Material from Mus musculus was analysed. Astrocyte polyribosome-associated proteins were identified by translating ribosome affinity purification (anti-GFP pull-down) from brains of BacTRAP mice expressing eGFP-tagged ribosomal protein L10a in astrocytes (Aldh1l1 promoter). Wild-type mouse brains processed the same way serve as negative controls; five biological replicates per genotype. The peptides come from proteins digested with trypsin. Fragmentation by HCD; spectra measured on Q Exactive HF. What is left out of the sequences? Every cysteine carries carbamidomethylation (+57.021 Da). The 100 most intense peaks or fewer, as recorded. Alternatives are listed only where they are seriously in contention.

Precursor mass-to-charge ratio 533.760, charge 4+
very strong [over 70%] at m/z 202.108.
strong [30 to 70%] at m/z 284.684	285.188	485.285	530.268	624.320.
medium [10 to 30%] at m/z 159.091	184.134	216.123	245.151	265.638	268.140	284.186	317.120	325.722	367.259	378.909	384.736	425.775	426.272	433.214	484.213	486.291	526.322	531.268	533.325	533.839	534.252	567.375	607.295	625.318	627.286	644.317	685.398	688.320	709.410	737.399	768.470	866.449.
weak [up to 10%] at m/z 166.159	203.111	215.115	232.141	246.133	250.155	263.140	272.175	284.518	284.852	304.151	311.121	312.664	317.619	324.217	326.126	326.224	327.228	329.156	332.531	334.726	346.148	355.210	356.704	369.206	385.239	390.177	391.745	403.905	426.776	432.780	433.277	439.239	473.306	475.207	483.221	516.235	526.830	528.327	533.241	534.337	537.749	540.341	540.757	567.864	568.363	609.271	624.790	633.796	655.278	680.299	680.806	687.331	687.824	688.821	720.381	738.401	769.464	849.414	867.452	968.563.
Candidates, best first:
  QRPGQGLEWIGEINPSNGR + an aluminium ion in place of three protons (+23.958 Da) (site open) [high, 90%]
What each peak is: 159.091 immonium W, 215.115 y_2-NH3, 232.141 y_2, 265.638 y_5²⁺, 268.140 b_2-NH3, 304.151 b_6-NH3²⁺, 312.664 b_6²⁺, 329.156 y_3-NH3, 369.206 b_7²⁺, 433.214 y_4, 439.239 b_4, 475.207 y_9-H2O²⁺, 484.213 y_9²⁺, 530.268 y_5, 531.268 y_5 isotope, 540.757 y_10²⁺, 607.295 b_6-NH3, 624.320 b_6, 624.790 y_11-H2O²⁺, 625.318 b_6 isotope, 627.286 y_6-NH3, 633.796 y_11²⁺, 644.317 y_6, 688.320 b_12²⁺, 688.821 b_12²⁺ isotope, 709.410 a_7, 720.381 b_7-NH3, 737.399 b_7, 738.401 b_7 isotope, 849.414 b_8-NH3, 866.449 b_8, 867.452 b_8 isotope